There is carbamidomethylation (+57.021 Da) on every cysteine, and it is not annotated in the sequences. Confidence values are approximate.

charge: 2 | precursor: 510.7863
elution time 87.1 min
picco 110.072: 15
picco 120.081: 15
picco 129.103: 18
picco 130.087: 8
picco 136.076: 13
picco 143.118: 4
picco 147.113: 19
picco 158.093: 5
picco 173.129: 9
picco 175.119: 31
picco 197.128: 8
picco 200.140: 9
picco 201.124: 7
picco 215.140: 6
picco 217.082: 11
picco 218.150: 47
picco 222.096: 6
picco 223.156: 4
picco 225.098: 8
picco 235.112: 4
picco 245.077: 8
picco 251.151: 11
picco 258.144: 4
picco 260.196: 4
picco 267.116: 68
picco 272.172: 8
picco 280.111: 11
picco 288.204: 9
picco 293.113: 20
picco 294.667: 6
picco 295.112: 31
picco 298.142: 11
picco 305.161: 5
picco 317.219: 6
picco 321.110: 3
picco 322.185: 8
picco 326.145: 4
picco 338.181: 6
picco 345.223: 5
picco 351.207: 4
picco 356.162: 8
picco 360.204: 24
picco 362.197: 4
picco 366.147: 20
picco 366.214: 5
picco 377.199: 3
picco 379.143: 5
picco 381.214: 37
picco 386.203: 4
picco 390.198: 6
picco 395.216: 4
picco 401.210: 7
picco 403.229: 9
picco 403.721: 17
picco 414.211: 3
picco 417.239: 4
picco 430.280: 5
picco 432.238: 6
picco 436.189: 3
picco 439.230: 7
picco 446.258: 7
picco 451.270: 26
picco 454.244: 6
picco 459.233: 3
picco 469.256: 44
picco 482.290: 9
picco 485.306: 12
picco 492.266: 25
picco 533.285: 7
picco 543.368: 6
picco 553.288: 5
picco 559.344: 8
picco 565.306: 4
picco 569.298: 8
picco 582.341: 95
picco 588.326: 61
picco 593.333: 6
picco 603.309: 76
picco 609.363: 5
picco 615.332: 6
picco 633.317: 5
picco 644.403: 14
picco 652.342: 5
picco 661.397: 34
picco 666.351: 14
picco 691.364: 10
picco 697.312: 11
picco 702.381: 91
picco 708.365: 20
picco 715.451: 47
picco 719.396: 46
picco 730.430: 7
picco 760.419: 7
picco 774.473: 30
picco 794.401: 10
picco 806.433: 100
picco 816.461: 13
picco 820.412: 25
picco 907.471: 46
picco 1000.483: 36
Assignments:
immonium H 110.072
immonium F 120.081
y1-NH3 158.093
y1 175.119
b2-H2O 197.128
b2 215.140
y2-NH3 305.161
y2 322.185
internal TSH 326.145
internal SHL 338.181
y5^2 360.204
y6^2 403.721
b4 439.230
y7^2 454.244
y3 469.256
y4 582.341
y5-NH3 702.381
y5 719.396
y6 806.433
Leading candidate: LTSHLFFR 0.99
PTMs: none; Chemical formula: C49H73N13O11; Monoisotopic mass: 1019.5553 Da; Intensity explained: 32%; From protein: N-terminal acetyltransferase complex subunit NA RG 1, putative (BN1205_064170, B6KDY4); Residues: 680-687; Order not shown by the fragments: none

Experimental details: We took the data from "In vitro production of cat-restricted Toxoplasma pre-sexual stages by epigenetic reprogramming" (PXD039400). The study covers Homo sapiens and Toxoplasma gondii RH. The sample: strain: RH AP2XII-1 mAID / AP2XI-2 mAID; material: infected human foreskin fibroblast cells; genotype: AP2XII-1 and AP2XI-2 conditional double knockdown (auxin-inducible degron); treatment: indole-3-acetic acid (AP2 depletion); time: 48 h; medium: DMEM with 10% fetal bovine serum. The digestion used trypsin. MS instrument: Q Exactive HF.